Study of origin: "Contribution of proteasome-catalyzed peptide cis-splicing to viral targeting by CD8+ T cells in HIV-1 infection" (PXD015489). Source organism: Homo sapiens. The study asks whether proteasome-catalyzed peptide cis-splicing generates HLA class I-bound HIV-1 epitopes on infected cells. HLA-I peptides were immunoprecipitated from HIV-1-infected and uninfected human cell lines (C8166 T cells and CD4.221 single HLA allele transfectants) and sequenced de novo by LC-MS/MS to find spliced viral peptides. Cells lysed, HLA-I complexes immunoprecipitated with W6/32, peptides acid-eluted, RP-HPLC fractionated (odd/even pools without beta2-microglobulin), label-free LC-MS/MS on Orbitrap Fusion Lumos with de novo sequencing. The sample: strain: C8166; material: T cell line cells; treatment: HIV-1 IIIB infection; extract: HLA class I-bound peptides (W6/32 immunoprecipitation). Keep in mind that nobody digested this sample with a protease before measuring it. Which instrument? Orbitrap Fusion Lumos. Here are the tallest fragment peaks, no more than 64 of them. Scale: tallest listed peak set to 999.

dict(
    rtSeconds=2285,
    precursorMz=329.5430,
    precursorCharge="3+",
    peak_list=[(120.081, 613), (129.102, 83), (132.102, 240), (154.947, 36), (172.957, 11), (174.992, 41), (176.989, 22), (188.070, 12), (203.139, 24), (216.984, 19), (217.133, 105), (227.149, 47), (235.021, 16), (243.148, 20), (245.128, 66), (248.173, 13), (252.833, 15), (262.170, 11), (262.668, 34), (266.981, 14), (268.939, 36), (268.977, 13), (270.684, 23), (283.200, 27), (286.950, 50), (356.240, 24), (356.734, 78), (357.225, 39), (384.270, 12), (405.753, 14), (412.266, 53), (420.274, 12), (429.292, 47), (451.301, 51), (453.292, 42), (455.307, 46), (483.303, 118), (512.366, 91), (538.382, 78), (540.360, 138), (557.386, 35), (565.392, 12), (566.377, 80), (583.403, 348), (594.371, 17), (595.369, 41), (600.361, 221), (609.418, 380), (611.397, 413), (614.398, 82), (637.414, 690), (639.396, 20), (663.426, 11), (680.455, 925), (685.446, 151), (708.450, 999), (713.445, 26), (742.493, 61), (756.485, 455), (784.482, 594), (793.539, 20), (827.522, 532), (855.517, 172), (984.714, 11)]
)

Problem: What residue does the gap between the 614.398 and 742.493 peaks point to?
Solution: The gap is 128.095, which matches lysine (K), residue mass 128.095.

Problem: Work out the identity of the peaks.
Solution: y1 (132.102), y2 (203.139), y6 (614.398), y7 (742.493), y8^2 (420.274), b2 (245.128), b5 (600.361), b6 (713.445), b6^2 (357.225), b7 (784.482), b8 (855.517), a2 (217.133), a6 (685.446), a7 (756.485), a8 (827.522), KAR internal (356.240), ARIA internal (412.266), PKAR internal (453.292), PKARI internal (566.377), PKARIA internal (637.414), immonium F (120.081)

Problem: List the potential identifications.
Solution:
1. FPKARIAAL 99%